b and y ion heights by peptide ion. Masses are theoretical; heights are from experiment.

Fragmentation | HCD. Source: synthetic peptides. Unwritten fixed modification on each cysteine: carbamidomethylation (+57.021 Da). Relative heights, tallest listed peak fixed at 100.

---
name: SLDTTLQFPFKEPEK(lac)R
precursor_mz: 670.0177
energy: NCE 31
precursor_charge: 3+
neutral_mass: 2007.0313
msms:
- [1633.811, 1, "b14"]
- [1377.716, 4, "y10"]
- [1249.658, 23, "y9"]
- [1102.589, 58, "y8"]
- [1005.536, 3, "y7"]
- [904.465, 100, "y14^2"]
- [858.468, 15, "y6"]
- [846.951, 49, "y13^2"]
- [796.428, 18, "y12^2"]
- [745.904, 33, "y11^2"]
- [730.373, 15, "y5"]
- [689.362, 30, "y10^2"]
- [631.330, 3, "b6"]
- [625.332, 39, "y9^2"]
- [601.330, 30, "y4"]
- [551.798, 18, "y8^2"]
- [504.278, 2, "y3"]
- [417.198, 10, "b4"]
- [375.235, 25, "y2"]
- [316.150, 34, "b3"]
- [201.123, 89, "b2"]
- [175.119, 66, "y1"]

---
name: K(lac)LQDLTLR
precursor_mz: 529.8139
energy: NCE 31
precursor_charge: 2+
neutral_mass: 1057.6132
msms:
- [884.509, 2, "b7"]
- [858.504, 27, "y7"]
- [745.420, 100, "y6"]
- [617.362, 37, "y5"]
- [557.293, 6, "b4"]
- [502.335, 15, "y4"]
- [442.758, 3, "b7^2"]
- [442.266, 11, "b3"]
- [429.756, 1, "y7^2"]
- [389.251, 14, "y3"]
- [373.214, 1, "y6^2"]
- [314.207, 24, "b2"]
- [309.184, 1, "y5^2"]
- [288.203, 14, "y2"]
- [175.119, 35, "y1"]

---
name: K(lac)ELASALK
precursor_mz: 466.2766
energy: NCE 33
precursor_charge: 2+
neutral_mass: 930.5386
msms:
- [785.440, 1, "b7"]
- [731.430, 49, "y7"]
- [672.356, 4, "b6"]
- [602.387, 79, "y6"]
- [601.319, 3, "b5"]
- [514.287, 4, "b4"]
- [489.303, 36, "y5"]
- [443.250, 18, "b3"]
- [418.266, 31, "y4"]
- [331.234, 11, "y3"]
- [330.166, 37, "b2"]
- [260.197, 36, "y2"]
- [147.113, 100, "y1"]

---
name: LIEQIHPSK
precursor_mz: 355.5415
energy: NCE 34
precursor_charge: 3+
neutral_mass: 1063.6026
msms:
- [838.442, 11, "y7"]
- [709.399, 5, "y6"]
- [581.341, 7, "y5"]
- [484.277, 1, "b4"]
- [468.257, 15, "y4"]
- [356.218, 1, "b3"]
- [355.203, 1, "y6^2"]
- [331.198, 100, "y3"]
- [291.174, 1, "y5^2"]
- [234.632, 2, "y4^2"]
- [234.145, 40, "y2"]
- [227.175, 5, "b2"]
- [166.102, 1, "y3^2"]
- [147.113, 23, "y1"]

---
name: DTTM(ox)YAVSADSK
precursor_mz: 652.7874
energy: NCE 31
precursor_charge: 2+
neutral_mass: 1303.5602
msms:
- [1088.493, 4, "y10"]
- [987.445, 24, "y9"]
- [956.403, 3, "b9"]
- [840.410, 77, "y8"]
- [677.346, 100, "y7"]
- [606.309, 68, "y6"]
- [507.241, 97, "y5"]
- [465.165, 22, "b4"]
- [420.209, 22, "y4"]
- [349.172, 41, "y3"]
- [339.177, 2, "y7^2"]
- [318.130, 14, "b3"]
- [234.145, 86, "y2"]
- [217.082, 12, "b2"]
- [147.113, 71, "y1"]

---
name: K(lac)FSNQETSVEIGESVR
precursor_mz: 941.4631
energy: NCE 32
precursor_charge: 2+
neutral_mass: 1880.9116
msms:
- [1681.803, 5, "y15"]
- [1534.734, 52, "y14"]
- [1447.702, 24, "y13"]
- [1335.643, 5, "b11"]
- [1333.659, 25, "y12"]
- [1222.559, 2, "b10"]
- [1205.601, 47, "y11"]
- [1076.558, 80, "y10"]
- [994.448, 1, "b8"]
- [975.511, 47, "y9"]
- [907.416, 9, "b7"]
- [888.479, 27, "y8"]
- [806.368, 10, "b6"]
- [789.410, 63, "y7"]
- [761.357, 4, "b13^2"]
- [677.325, 21, "b5"]
- [660.367, 66, "y6"]
- [611.783, 1, "b10^2"]
- [603.304, 1, "y11^2"]
- [549.267, 22, "b4"]
- [547.283, 100, "y5"]
- [490.262, 8, "y4"]
- [488.259, 1, "y9^2"]
- [435.224, 55, "b3"]
- [361.219, 41, "y3"]
- [348.192, 63, "b2"]
- [274.187, 9, "y2"]
- [175.119, 28, "y1"]

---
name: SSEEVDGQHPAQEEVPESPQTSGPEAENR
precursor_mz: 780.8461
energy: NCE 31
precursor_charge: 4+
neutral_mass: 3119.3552
msms:
- [1622.693, 14, "b15"]
- [1185.549, 7, "y11"]
- [1088.497, 1, "y10"]
- [969.391, 4, "b9"]
- [968.414, 4, "b18^2"]
- [960.438, 50, "y9"]
- [860.376, 15, "b16^2"]
- [859.390, 56, "y8"]
- [772.358, 100, "y7"]
- [762.316, 48, "b14^2"]
- [749.842, 16, "y14^2"]
- [715.337, 44, "y6"]
- [704.273, 8, "b7"]
- [697.795, 2, "b13^2"]
- [647.252, 2, "b6"]
- [636.794, 3, "y12^2"]
- [618.284, 10, "y5"]
- [593.278, 28, "y11^2"]
- [569.244, 2, "b11^2"]
- [532.225, 8, "b5"]
- [489.242, 15, "y4"]
- [480.723, 3, "y9^2"]
- [433.157, 19, "b4"]
- [430.199, 2, "y8^2"]
- [418.204, 3, "y3"]
- [386.683, 8, "y7^2"]
- [358.172, 25, "y6^2"]
- [304.114, 16, "b3"]
- [289.162, 13, "y2"]
- [209.606, 1, "y3^2"]
- [175.119, 37, "y1"]
- [175.071, 14, "b2"]

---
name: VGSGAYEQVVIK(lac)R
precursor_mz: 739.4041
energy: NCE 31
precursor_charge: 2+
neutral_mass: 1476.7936
msms:
- [1177.658, 1, "y9"]
- [1106.620, 11, "y8"]
- [1103.573, 1, "b11"]
- [990.489, 3, "b10"]
- [943.557, 50, "y7"]
- [891.421, 14, "b9"]
- [814.515, 51, "y6"]
- [792.352, 8, "b8"]
- [686.456, 49, "y5"]
- [652.348, 1, "b12^2"]
- [587.388, 69, "y4"]
- [535.251, 4, "b6"]
- [488.319, 54, "y3"]
- [472.282, 6, "y7^2"]
- [407.761, 2, "y6^2"]
- [375.235, 48, "y2"]
- [372.188, 22, "b5"]
- [301.151, 13, "b4"]
- [244.129, 100, "b3"]
- [175.119, 80, "y1"]

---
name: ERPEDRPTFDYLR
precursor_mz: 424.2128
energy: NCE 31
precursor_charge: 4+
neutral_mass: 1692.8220
msms:
- [814.409, 1, "y6"]
- [783.374, 1, "b6"]
- [760.362, 2, "b12^2"]
- [713.362, 3, "y5"]
- [703.820, 3, "b11^2"]
- [627.273, 2, "b5"]
- [622.289, 27, "b10^2"]
- [591.799, 3, "y9^2"]
- [566.293, 35, "y4"]
- [564.775, 18, "b9^2"]
- [534.285, 1, "y8^2"]
- [522.267, 18, "y12^3"]
- [512.246, 4, "b4"]
- [507.244, 3, "b12^3"]
- [491.241, 46, "b8^2"]
- [456.235, 13, "y7^2"]
- [451.266, 62, "y3"]
- [440.717, 4, "b7^2"]
- [415.195, 23, "b10^3"]
- [407.708, 3, "y6^2"]
- [392.191, 17, "b6^2"]
- [357.184, 13, "y5^2"]
- [294.147, 1, "b7^3"]
- [288.203, 68, "y2"]
- [286.151, 28, "b2"]
- [283.650, 1, "y4^2"]
- [226.137, 14, "y3^2"]
- [175.119, 100, "y1"]

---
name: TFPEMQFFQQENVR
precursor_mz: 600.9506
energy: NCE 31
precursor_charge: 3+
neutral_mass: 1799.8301
msms:
- [1455.669, 3, "y11"]
- [1326.626, 9, "y10"]
- [1195.585, 5, "y9"]
- [1067.527, 11, "y8"]
- [920.458, 53, "y7"]
- [850.398, 3, "y13^2"]
- [776.864, 4, "y12^2"]
- [773.390, 32, "y6"]
- [734.318, 17, "b6"]
- [645.331, 56, "y5"]
- [598.296, 9, "y9^2"]
- [534.267, 8, "y8^2"]
- [517.273, 48, "y4"]
- [475.219, 2, "b4"]
- [460.733, 3, "y7^2"]
- [388.230, 21, "y3"]
- [387.199, 8, "y6^2"]
- [346.176, 6, "b3"]
- [323.169, 1, "y5^2"]
- [274.187, 16, "y2"]
- [249.123, 23, "b2"]
- [175.119, 100, "y1"]

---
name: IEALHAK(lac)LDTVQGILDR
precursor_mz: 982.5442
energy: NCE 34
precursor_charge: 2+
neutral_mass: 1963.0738
msms:
- [1537.833, 17, "y13"]
- [1400.774, 45, "y12"]
- [1329.737, 25, "y11"]
- [1129.621, 33, "y10"]
- [1016.537, 25, "y9"]
- [901.510, 11, "y8"]
- [835.467, 14, "b7"]
- [564.314, 18, "b5"]
- [314.171, 16, "b3"]
- [243.134, 26, "b2"]
- [175.119, 100, "y1"]